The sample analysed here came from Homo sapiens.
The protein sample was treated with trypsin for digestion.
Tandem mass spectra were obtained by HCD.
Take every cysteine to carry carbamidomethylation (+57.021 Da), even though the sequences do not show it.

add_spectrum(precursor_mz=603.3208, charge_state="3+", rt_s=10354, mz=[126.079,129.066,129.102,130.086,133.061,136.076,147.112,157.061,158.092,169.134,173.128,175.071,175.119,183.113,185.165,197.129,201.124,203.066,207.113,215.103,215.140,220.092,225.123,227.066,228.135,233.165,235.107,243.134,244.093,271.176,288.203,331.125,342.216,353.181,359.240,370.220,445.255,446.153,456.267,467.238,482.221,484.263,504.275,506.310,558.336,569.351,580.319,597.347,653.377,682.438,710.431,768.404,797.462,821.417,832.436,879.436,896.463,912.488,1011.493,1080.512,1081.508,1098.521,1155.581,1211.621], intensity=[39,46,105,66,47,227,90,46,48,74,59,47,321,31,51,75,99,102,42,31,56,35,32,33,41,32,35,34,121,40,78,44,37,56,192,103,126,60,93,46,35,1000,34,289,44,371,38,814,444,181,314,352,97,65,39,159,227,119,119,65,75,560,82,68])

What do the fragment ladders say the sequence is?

Precursor neutral mass is 1806.941 Da (m/z 603.3208, charge state 3+).

In the y series, reading runs from the C-terminus and begins at water plus a proton (19.018):
y1 175.119: +156.101 = R
y2 288.203: +113.084 = L/I
y3 359.240: +71.037 = A
y4 506.310: +147.070 = F
y5 653.377: +147.067 = F
y6 768.404: +115.027 = D
y7 896.463: +128.059 = Q
y8 1011.493: +115.030 = D
y9 1098.521: +87.028 = S
Beyond the last y ion, up to the whole peptide (MH+): 709.43 = a gap, not read here

Take a proton (1.007) as the start and read the b series from the N-terminus:
b(n) 370.220: +369.213 = a gap, not read here
b(n) 484.263: +114.043 = N
b(n) 597.347: +113.084 = L/I
b(n) 710.431: +113.084 = L/I
b(n) 797.462: +87.031 = S
b(n) 912.488: +115.026 = D
b(n) 1155.581: +243.093 = a gap (could be D + Q, or E + N, or G + W, in either order)

Result: <gap 369.213>NLLSDQDFFALR, incomplete where a mass is shown. L stands for leucine or isoleucine, which have the same mass.

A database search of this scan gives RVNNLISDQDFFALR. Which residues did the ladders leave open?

Gap 369.213 -> RVN (369.212)
Whole peptide: calculated 1806.938 Da, measured 1806.941.

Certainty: 0.99
Assigned peaks: [(158.092, "y(1)-NH3"), (173.128, "IS-CO internal"), (175.071, "SD-CO internal"), (175.119, "y(1)"), (183.113, "IS-H2O internal"), (201.124, "IS internal"), (203.066, "SD internal"), (228.135, "NL internal"), (244.093, "DQ internal"), (271.176, "y(2)-NH3"), (288.203, "y(2)"), (331.125, "SDQ internal"), (342.216, "y(3)-NH3"), (359.240, "y(3)"), (370.220, "b(3)"), (446.153, "SDQD internal"), (456.267, "a(4)"), (467.238, "b(4)-NH3"), (484.263, "b(4)"), (506.310, "y(4)"), (569.351, "a(5)"), (580.319, "b(5)-NH3"), (597.347, "b(5)"), (653.377, "y(5)"), (682.438, "a(6)"), (710.431, "b(6)"), (768.404, "y(6)"), (797.462, "b(7)"), (879.436, "y(7)-NH3"), (896.463, "y(7)"), (912.488, "b(8)"), (1011.493, "y(8)"), (1080.512, "y(9)-H2O"), (1081.508, "y(9)-H2O 13C"), (1098.521, "y(9)"), (1155.581, "b(10)")]